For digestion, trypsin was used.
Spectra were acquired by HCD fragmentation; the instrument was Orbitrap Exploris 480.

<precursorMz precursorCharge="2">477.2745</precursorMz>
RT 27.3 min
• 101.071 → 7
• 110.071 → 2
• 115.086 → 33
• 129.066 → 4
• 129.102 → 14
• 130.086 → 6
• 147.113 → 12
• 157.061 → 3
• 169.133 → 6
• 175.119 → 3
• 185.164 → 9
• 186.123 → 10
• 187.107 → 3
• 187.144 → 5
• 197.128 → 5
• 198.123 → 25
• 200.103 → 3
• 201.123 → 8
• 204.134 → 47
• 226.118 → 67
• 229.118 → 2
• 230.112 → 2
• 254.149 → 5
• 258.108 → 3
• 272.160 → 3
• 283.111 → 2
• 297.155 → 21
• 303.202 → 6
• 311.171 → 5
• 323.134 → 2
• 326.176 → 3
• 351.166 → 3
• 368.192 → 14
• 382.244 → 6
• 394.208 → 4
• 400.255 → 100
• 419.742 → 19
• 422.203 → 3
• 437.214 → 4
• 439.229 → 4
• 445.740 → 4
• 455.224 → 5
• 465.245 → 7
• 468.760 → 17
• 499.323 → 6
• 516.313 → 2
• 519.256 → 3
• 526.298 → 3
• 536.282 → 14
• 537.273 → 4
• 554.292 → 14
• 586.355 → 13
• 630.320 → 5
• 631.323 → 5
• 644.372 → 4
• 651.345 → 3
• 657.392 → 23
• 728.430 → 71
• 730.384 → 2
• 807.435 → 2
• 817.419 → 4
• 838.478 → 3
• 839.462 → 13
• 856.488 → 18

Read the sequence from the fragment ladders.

Since the precursor at m/z 477.2745 has charge 2+, its neutral mass is 952.534 Da.

Series: y; read from: C-terminus; start: water plus a proton (19.018):
y1 147.113: +128.095 = K
y2 204.134: +57.021 = G
y3 303.202: +99.068 = V
y4 400.255: +97.053 = P
y5 499.323: +99.068 = V
y6 586.355: +87.032 = S
y7 657.392: +71.037 = A
y8 728.430: +71.038 = A
y9 856.488: +128.058 = Q
Remaining mass between the last y ion and MH+: 97.05 = P

For the b series, read from the N-terminus and start from a proton (1.007):
b2 226.118: +225.111 = a mass that would fit P + Q
b3 297.155: +71.037 = A
b4 368.192: +71.037 = A
b5 455.224: +87.032 = S
b6 554.292: +99.068 = V
b7 651.345: +97.053 = P
b ion 807.435: +156.090 = a mass that would fit R, or G + V
Subtract the last b ion from the whole peptide (MH+, less water): 128.10 = K

Answer: the peptide is PQAASVPVGK, with calculated mass 952.534 Da.

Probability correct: 99%
Annotation:
| m/z | ion |
|---|---|
| 400.255 | y4 |
| 728.430 | y8 |
| 226.118 | b2 |
| 204.134 | y2 |
| 198.123 | a2 |
| 657.392 | y7 |
| 297.155 | b3 |
| 419.742 | y9-H2O²⁺ |
| 856.488 | y9 |
| 468.760 | parent-NH3²⁺ |
| 129.102 | y1-H2O |
| 536.282 | b6-H2O |
| 554.292 | b6 |
| 368.192 | b4 |
| 839.462 | y9-NH3 |
| 586.355 | y6 |
| 147.113 | y1 |
| 186.123 | y2-H2O |
| 101.071 | imm. Q |
| 130.086 | y1-NH3 |
| 499.323 | y5 |
| 382.244 | y4-H2O |
| 303.202 | y3 |
| 169.133 | VP-CO internal |
| 455.224 | b5 |
| 197.128 | VP internal |
| 254.149 | PVG internal |
| 437.214 | b5-H2O |
| 187.107 | y2-NH3 |
| 526.298 | a6 |
| 200.103 | QA internal |
| 651.345 | b7 |
| 351.166 | b4-NH3 |
| 838.478 | y9-H2O |
| 807.435 | b9 |
| 230.112 | AAS internal |